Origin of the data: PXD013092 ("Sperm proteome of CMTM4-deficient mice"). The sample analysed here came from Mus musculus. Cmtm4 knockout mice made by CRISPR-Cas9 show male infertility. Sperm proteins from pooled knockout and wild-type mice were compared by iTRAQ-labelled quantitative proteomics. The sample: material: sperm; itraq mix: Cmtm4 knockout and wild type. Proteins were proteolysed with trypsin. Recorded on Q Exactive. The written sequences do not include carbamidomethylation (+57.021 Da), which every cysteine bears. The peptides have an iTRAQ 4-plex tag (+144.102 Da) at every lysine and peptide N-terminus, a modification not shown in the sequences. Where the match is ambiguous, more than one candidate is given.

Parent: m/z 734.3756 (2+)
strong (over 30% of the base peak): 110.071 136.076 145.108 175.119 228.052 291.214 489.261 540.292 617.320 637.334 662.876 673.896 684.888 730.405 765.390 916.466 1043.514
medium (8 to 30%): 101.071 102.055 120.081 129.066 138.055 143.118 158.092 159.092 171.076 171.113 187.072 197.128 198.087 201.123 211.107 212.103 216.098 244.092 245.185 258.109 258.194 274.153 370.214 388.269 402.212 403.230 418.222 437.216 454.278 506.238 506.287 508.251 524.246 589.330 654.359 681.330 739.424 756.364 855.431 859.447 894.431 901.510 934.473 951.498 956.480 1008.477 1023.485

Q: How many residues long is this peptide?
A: Residues: 12.

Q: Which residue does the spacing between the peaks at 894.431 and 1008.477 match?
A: The spacing of 114.046 matches asparagine (N), whose residue mass is 114.043.

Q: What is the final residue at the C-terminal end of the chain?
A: Leucine or isoleucine, i.e. L/I.

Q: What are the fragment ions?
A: 245.185 y2 +LI, 274.153 b1 +E, 437.216 b2 +Y, 524.246 b3 +S, 637.334 b4 +L, 765.390 b5 +Q, 894.431 b6 +E, 1008.477 b7 +N, 506.238 b3-H2O, 101.071 imm(Q), 102.055 imm(E), 136.076 imm(Y), 145.108 cleaved tag

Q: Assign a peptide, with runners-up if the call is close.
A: EYSLQENASGLI
Estimated confidence: 99%

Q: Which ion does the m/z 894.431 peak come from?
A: m/z 894.431 = b6; the first 6 residues (EYSLQE), charge 1+.

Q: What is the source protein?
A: Solute carrier organic anion transporter family member 2A1 (Slco2a1, Q9EPT5), residues 632 to 643.